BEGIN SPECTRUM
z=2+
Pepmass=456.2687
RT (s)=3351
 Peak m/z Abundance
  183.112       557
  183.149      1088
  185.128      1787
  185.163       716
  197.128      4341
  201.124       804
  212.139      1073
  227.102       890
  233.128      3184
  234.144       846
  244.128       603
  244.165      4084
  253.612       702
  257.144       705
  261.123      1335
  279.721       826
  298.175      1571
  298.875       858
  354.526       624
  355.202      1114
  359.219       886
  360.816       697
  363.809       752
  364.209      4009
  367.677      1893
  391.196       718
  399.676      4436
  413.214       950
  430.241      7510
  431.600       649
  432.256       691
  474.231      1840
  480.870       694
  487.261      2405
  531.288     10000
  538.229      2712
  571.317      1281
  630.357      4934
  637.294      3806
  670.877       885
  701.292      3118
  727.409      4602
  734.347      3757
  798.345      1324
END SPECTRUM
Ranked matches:
- LAPVTPGTR	very strong, 99%
Error: -0.8 ppm
Intensity explained: 40%
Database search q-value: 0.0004
From protein: Large ribosomal subunit protein uL2 (rplB, Q8KAH5)
Protein's organism: Chlorobaculum tepidum
Marked peaks: 531.288: y5; 430.241: y4; 630.357: y6; 727.409: y7; 364.209: y7++; 185.128: b2; 298.175: int. PVT; 355.202: y7-H2O++; 413.214: y4-NH3; 257.144: y5-H2O++

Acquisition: Species: Chlorobaculum tepidum TLS. Sample conditions: material: whole cell lysate; time: 40 hours post incubation. For digestion, trypsin was used. The experiment used HCD for fragmentation.